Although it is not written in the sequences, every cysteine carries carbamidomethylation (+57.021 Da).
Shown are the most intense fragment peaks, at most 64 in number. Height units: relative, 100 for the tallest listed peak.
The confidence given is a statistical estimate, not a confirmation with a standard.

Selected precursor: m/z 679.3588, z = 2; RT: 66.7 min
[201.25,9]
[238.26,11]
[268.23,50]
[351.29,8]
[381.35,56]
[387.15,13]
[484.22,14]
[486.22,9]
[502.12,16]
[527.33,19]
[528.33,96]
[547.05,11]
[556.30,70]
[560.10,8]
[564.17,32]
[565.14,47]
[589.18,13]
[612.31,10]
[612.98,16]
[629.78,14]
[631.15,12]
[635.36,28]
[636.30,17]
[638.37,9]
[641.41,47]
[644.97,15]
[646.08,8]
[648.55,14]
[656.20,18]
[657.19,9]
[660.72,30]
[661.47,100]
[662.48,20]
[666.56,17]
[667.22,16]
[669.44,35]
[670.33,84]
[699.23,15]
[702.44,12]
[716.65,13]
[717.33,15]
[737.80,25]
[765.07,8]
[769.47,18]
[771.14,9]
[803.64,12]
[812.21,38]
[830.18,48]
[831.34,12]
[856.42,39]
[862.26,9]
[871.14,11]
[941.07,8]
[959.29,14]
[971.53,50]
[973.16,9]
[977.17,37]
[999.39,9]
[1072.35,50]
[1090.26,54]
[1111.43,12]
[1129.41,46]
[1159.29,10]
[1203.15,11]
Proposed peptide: DLGTDSQIFISR(+6.02) (99%)
Mods: a heavy SILAC label on R12; Molecular formula: C52[13C]6H94N16O21; Calculated mass: 1356.6981 Da; Error: +3.7 ppm; Intensity explained: 51%; Bonds covered: 9 of 11; Protein match: Rab GDP dissociation inhibitor beta (Gdi2, Q61598); Residues the ladder does not order: D1-L2, S11-R12
Peak labels: y2 at 268.23, y3 at 381.35, y4 at 528.33, y5 at 641.41, y6 at 769.47, y7 at 856.42, y8 at 971.53, y8 2+ at 486.22, y9 at 1072.35, y10 at 1129.41, y10 2+ at 565.14, b4 at 387.15, b5 at 502.12, b6 at 589.18, b7 at 717.33, b8 at 830.18, b10 at 1090.26, b5-H2O at 484.22, b7-H2O at 699.23, b9-H2O at 959.29, a2 at 201.25, parent-H2O 2+ at 670.33, b8 13C at 831.34

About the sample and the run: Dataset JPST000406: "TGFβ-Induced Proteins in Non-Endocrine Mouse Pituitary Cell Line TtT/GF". Sample organism: Mus musculus. enzyme=trypsin. The data come from LTQ Orbitrap. Fragment tolerance: 0.5 m/z.